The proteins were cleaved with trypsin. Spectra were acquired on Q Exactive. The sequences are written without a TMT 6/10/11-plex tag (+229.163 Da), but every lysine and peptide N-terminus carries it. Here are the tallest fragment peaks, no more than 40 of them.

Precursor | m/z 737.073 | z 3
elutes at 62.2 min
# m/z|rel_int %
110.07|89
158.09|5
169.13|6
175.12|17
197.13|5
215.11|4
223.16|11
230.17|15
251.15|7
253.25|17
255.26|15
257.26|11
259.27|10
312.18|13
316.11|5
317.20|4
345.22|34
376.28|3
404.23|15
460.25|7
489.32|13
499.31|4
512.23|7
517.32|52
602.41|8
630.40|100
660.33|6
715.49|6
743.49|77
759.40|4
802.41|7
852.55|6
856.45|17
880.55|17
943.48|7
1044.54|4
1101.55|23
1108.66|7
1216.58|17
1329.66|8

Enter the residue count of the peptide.
19 residues in total.

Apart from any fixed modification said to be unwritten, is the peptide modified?
No, none to report.

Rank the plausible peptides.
{"SSLLLHIDGTSPVAEDIGR": "secure, 99%"}

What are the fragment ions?
  110.07 imm H
  158.09 y1-NH3+
  169.13 internal PV-CO
  175.12 y1+
  197.13 internal PV
  215.11 y2-NH3+
  223.16 internal LH-CO
  230.17 whole tag
  251.15 internal LH
  316.11 internal AED
  317.20 b1+
  345.22 y3+
  404.23 b2+
  460.25 y4+
  489.32 a3+
  499.31 b3-H2O+
  512.23 internal PVAED
  517.32 b3+
  602.41 a4+
  630.40 b4+
  660.33 y6+
  715.49 a5+
  743.49 b5+
  759.40 y7+
  852.55 a6+
  856.45 y8+
  880.55 b6+
  943.48 y9+
  1044.54 y10+
  1101.55 y11+
  1108.66 b8+
  1216.58 y12+
  1329.66 y13+